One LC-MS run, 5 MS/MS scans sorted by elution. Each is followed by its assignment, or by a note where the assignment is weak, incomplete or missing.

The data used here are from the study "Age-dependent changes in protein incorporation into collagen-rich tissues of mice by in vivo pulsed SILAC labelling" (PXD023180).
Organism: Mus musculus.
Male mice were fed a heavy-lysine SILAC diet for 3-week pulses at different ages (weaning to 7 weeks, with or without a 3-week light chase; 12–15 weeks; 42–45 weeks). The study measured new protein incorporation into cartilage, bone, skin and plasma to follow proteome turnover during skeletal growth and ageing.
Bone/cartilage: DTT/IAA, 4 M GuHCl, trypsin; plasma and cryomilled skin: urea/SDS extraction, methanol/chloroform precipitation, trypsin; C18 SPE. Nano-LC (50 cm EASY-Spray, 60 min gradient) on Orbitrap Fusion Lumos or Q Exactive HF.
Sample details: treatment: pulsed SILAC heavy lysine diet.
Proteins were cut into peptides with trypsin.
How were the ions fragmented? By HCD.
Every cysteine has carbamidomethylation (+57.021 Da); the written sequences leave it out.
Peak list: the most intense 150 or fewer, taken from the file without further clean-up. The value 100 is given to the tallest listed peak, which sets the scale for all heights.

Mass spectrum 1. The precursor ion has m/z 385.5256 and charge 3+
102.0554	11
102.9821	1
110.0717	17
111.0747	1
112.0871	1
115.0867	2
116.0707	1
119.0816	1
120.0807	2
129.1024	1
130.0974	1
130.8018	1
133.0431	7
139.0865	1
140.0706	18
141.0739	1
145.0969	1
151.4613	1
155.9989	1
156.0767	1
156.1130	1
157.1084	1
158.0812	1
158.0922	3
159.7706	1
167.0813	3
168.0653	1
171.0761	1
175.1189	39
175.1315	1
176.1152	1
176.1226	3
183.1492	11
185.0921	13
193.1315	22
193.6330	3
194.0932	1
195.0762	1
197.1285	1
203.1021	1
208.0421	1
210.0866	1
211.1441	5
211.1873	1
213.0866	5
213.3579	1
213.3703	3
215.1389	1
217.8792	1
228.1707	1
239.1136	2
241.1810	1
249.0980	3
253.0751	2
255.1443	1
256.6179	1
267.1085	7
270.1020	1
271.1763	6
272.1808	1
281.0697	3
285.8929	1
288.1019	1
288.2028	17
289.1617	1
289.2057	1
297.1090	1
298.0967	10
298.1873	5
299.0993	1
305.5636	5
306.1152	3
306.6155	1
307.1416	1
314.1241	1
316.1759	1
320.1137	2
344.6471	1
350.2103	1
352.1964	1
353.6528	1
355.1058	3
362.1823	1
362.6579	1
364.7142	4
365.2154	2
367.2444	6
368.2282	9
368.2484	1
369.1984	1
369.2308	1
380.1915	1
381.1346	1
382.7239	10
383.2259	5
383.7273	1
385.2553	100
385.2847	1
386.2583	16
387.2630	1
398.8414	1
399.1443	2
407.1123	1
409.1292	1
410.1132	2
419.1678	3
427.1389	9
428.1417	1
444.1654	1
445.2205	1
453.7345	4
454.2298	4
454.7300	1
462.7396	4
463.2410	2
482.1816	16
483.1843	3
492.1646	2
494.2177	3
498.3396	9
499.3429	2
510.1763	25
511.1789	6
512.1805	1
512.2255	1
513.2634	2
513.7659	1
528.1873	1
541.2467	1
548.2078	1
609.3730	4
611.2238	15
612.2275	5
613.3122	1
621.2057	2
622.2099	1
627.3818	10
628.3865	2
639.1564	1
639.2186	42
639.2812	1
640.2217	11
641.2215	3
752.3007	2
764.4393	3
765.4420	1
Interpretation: ETCHELPIR [0.99]
Fragment assignments: 639.2186 = b5-H2O | 175.1189 = y1 | 510.1763 = b4-H2O | 193.1315 = y3^2+ | 110.0717 = H immonium | 288.2028 = y2 | 102.0554 = a1 | 183.1492 = internal-LP-CO | 640.2217 = b5-H2O isotope | 298.0967 = internal-CH | 382.7239 = y6^2+ | 627.3818 = y5 | 498.3396 = y4 | 368.2282 = y3-NH3 | 427.1389 = internal-CHE | 133.0431 = C(cam) immonium | 267.1085 = internal-HE | 511.1789 = b4-H2O isotope | 367.2444 = y3-H2O | 271.1763 = y2-NH3 | 211.1441 = internal-LP | 213.0866 = b2-H2O | 383.2259 = y6^2+ isotope | 454.2298 = y7-NH3^2+ | 462.7396 = y7^2+ | 453.7345 = y7-H2O^2+ | 609.3730 = y5-H2O | 764.4393 = y6 | 158.0922 = y1-NH3 | 249.0980 = internal-HE-H2O | 641.2215 = b5-H2O 2nd isotope | 193.6330 = y3^2+ isotope | 176.1226 = y1 isotope | 499.3429 = y4 isotope | 463.2410 = y7^2+ isotope | 752.3007 = b6-H2O | 628.3865 = y5 isotope | 320.1137 = b5-H2O^2+ | 239.1136 = internal-HE-CO | 513.2634 = y8^2+ | 399.1443 = internal-TCH | 289.2057 = y2 isotope | 270.1020 = internal-CH-CO | 112.0871 = R-NH3 immonium | 203.1021 = a2 | 369.2308 = y3-NH3 isotope | 765.4420 = y6 isotope | 528.1873 = b4 | 428.1417 = internal-CHE isotope | 299.0993 = internal-CH isotope | 157.1084 = y1-H2O | 512.1805 = b4-H2O 2nd isotope | 454.7300 = y7-NH3^2+ isotope | 513.7659 = y8^2+ isotope | 362.1823 = internal-HEL-H2O | 409.1292 = internal-CHE-H2O | 381.1346 = internal-TCH-H2O | 380.1915 = internal-HEL | 111.0747 = H immonium isotope | 272.1808 = y2-NH3 isotope | 368.2484 = y3-H2O isotope | 383.7273 = y6^2+ 2nd isotope

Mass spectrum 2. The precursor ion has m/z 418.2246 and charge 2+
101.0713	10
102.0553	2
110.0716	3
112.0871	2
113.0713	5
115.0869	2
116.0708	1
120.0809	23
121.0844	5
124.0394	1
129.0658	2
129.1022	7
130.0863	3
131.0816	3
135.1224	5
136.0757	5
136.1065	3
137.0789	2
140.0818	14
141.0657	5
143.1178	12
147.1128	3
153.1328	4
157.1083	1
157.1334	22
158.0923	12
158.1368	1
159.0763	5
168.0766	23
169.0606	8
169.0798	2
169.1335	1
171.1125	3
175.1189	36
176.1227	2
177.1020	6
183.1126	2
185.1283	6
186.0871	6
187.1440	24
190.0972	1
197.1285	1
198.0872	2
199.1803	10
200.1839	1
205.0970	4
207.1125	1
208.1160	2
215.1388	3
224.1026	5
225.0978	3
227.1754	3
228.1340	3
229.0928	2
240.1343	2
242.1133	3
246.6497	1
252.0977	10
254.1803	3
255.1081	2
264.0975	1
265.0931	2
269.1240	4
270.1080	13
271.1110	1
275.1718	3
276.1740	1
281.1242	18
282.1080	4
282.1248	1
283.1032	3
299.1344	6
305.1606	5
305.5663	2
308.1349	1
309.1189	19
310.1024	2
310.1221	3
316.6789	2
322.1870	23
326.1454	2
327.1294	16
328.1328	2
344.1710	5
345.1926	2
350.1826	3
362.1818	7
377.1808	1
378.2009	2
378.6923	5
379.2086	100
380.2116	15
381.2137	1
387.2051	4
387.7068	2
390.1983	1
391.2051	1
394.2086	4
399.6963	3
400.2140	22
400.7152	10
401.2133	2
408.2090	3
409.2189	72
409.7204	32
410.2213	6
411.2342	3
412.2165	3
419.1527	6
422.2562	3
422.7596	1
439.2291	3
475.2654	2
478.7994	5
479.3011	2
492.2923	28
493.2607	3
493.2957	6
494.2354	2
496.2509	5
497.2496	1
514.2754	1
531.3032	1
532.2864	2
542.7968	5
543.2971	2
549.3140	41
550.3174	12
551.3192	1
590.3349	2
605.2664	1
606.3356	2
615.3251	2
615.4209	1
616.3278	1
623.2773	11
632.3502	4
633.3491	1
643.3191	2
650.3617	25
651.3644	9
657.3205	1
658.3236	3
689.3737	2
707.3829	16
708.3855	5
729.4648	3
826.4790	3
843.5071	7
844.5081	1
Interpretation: none found

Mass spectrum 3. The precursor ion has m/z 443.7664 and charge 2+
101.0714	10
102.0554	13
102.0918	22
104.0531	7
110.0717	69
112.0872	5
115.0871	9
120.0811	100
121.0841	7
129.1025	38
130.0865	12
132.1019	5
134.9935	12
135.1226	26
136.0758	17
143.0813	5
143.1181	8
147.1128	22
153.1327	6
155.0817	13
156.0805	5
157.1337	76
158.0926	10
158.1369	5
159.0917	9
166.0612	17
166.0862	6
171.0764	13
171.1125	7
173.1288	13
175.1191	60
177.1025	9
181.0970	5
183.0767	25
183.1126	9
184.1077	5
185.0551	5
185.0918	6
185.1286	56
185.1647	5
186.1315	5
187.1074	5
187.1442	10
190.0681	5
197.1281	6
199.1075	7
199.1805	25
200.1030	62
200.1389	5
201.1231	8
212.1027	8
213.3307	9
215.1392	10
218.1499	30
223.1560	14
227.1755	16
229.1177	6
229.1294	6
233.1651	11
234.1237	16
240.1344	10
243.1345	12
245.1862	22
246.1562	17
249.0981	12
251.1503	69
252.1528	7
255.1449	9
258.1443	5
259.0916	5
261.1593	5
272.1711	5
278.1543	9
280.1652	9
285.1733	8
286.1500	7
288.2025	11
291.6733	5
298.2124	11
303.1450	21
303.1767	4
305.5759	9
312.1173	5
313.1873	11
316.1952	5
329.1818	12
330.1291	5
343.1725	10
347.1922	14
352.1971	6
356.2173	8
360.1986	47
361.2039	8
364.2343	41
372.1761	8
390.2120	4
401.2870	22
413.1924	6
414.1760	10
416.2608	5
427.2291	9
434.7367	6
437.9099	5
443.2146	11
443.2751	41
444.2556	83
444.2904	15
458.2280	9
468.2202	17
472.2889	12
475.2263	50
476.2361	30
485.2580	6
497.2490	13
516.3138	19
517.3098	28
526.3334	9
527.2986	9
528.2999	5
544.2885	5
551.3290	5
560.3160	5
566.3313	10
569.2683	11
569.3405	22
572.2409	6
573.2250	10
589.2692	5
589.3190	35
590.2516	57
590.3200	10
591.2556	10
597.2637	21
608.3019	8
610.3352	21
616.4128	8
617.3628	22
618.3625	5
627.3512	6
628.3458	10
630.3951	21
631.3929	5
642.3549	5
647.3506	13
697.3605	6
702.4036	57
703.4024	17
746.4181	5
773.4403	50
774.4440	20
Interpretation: IALLEEAK [0.98]
Fragment assignments: 157.1337 = a2 | 702.4036 = y6 | 185.1286 = b2 | 773.4403 = y7 | 129.1025 = y1-H2O | 589.3190 = y5 | 218.1499 = y2 | 476.2361 = y4 | 147.1128 = y1 | 774.4440 = y7 isotope | 703.4024 = y6 isotope | 347.1922 = y3 | 102.0554 = E immonium | 130.0865 = y1-NH3 | 329.1818 = y3-H2O | 443.2146 = internal-LEEA | 298.2124 = b3 | 590.3200 = y5 isotope | 458.2280 = y4-H2O | 372.1761 = internal-LEE | 356.2173 = internal-LLE | 201.1231 = y2-NH3 | 485.2580 = internal-LLEE | 330.1291 = internal-EEA | 200.1389 = y2-H2O | 158.1369 = a2 isotope | 312.1173 = internal-EEA-H2O | 186.1315 = b2 isotope

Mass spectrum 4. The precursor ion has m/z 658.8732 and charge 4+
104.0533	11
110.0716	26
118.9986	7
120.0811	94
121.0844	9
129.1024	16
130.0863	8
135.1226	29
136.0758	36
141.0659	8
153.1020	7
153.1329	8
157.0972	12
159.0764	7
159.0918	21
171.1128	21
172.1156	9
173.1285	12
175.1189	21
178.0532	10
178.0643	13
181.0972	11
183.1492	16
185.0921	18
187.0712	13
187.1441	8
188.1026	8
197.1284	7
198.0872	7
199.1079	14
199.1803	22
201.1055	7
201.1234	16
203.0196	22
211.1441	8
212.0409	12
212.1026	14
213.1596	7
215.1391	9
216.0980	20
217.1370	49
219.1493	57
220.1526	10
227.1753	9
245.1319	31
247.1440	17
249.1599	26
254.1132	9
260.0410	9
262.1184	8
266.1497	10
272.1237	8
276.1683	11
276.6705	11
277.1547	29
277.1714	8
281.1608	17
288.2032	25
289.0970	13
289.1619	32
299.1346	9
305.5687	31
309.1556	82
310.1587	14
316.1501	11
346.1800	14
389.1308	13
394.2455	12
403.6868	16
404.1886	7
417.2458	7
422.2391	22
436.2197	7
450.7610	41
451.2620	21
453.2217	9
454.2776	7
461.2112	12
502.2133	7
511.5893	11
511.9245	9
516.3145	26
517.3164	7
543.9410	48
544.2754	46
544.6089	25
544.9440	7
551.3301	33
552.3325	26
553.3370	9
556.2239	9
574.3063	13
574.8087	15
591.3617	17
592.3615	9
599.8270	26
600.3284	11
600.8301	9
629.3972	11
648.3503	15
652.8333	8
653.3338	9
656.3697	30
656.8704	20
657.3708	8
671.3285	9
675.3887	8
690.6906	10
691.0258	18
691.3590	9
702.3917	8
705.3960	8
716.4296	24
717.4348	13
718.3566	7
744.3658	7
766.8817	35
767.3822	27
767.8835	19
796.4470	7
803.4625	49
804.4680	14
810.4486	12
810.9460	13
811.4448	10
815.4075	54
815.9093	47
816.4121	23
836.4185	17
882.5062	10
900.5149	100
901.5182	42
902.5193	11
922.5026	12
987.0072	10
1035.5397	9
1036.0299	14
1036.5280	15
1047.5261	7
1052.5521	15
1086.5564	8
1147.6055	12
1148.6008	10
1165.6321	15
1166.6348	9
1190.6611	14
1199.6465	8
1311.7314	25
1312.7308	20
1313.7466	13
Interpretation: LYISKDHLVEIPPNLPSSLVELR [0.99]
Fragment assignments: 900.5149 = y8 | 309.1556 = internal-PPN | 803.4625 = y7 | 901.5182 = y8 isotope | 450.7610 = y8^2+ | 136.0758 = Y immonium | 656.3697 = b11^2+ | 277.1547 = b2 | 599.8270 = b10^2+ | 249.1599 = a2 | 516.3145 = y4 | 110.0716 = H immonium | 288.2032 = y2 | 1311.7314 = b11 | 716.4296 = y6 | 422.2391 = internal-IPPN | 451.2620 = y8^2+ isotope | 175.1189 = y1 | 656.8704 = b11^2+ isotope | 1312.7308 = b11 isotope | 310.1587 = internal-PPN isotope | 804.4680 = y7 isotope | 810.9460 = b14^2+ isotope | 717.4348 = y6 isotope | 810.4486 = b14^2+ | 629.3972 = y5 | 902.5193 = y8 2nd isotope | 600.3284 = b10^2+ isotope | 882.5062 = y8-H2O | 811.4448 = b14^2+ 2nd isotope | 600.8301 = b10^2+ 2nd isotope | 254.1132 = internal-PSS-H2O | 657.3708 = b11^2+ 2nd isotope | 272.1237 = internal-PSS | 517.3164 = y4 isotope | 417.2458 = y3

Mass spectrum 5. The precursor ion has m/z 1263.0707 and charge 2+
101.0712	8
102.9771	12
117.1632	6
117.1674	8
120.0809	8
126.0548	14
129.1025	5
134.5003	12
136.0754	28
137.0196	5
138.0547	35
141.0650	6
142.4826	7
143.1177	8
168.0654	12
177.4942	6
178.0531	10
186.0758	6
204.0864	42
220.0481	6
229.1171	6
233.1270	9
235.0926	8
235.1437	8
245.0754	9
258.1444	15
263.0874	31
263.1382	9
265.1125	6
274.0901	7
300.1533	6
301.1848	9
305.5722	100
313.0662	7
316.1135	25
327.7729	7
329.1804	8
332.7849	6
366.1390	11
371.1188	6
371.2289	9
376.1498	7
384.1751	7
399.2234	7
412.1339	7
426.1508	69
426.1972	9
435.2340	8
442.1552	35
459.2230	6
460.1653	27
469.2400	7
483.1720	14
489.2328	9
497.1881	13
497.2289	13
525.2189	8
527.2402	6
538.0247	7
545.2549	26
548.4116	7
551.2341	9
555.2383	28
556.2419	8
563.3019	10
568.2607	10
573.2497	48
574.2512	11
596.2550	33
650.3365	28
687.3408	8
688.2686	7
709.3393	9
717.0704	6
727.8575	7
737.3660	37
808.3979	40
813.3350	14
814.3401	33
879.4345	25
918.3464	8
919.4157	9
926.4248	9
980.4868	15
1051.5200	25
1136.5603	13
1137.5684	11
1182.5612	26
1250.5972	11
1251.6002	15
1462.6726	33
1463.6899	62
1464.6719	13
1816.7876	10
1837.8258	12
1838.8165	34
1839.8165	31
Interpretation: unidentified